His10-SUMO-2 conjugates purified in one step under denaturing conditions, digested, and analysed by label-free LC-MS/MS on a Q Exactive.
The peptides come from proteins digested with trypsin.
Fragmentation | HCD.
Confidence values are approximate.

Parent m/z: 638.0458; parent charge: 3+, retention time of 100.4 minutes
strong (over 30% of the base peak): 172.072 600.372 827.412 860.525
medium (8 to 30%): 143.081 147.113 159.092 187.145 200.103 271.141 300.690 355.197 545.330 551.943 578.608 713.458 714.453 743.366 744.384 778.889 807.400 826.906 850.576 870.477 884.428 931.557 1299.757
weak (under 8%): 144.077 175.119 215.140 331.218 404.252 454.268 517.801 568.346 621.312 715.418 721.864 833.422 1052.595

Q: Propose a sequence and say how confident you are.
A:
1. [Carbamyl]-QVTIKPVATAFLPVSAVK: 99%

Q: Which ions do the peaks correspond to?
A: 144.077 -> a1; 147.113 -> y1; 172.072 -> b1; 187.145 -> internal TI-28; 215.140 -> internal TI; 271.141 -> b2; 300.690 -> y6^2+; 355.197 -> internal PVSA; 404.252 -> y4; 454.268 -> internal PVSAV; 517.801 -> b10-18^2+; 600.372 -> y6; 713.458 -> y7; 860.525 -> y8; 931.557 -> y9; 1299.757 -> y13